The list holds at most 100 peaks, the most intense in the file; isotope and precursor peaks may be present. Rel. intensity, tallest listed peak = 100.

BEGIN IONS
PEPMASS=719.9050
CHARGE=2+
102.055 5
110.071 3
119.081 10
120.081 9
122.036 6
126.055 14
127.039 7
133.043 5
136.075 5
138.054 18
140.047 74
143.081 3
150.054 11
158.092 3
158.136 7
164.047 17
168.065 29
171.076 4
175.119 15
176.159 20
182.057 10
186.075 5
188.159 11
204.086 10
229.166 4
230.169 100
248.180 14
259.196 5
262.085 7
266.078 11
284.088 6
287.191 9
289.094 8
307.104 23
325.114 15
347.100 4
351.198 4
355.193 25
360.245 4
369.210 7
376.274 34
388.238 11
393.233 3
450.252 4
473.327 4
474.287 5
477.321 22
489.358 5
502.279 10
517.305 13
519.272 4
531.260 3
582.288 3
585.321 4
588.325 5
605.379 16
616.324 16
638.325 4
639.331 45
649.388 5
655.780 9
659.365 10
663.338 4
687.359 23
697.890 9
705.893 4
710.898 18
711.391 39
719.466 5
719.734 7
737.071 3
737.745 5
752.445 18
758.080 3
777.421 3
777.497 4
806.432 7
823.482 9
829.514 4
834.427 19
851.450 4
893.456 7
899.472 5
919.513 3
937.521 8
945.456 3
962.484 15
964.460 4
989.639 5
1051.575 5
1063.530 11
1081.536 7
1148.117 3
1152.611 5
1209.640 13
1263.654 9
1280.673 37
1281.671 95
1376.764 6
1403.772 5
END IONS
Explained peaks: {"120.081": "imm F", "230.169": "tag ion", "259.196": "a1", "287.191": "b1", "360.245": "a2", "376.274": "y1", "388.238": "b2", "474.287": "a3", "477.321": "y2", "502.279": "b3", "588.325": "a4", "605.379": "y3", "616.324": "b4", "659.365": "a5", "687.359": "b5", "710.898": "precursor-H2O++", "711.391": "precursor-NH3++", "752.445": "y4", "806.432": "a6", "823.482": "y5", "834.427": "b6", "919.513": "y6-H2O", "937.521": "y6", "945.456": "b7-NH3", "962.484": "b7", "1051.575": "y7", "1063.530": "b8", "1152.611": "y8"}
Possible peptides:
#1 (+229.16)-GTNNAFQTK(+229.16) - 0.99
Mods: a TMT 6/10/11-plex tag on the N-terminus and a TMT 6/10/11-plex tag on K9
Precursor mass error: -1.9 ppm
Species: Nematostella vectensis
Residues whose order the peaks leave open: none

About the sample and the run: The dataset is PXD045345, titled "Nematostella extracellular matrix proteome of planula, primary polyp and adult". The specimen is from Nematostella vectensis. Sample conditions: material: decellularized mesoglea (extracellular matrix). Proteolysis was carried out with trypsin. The mass spectrometer was Q Exactive.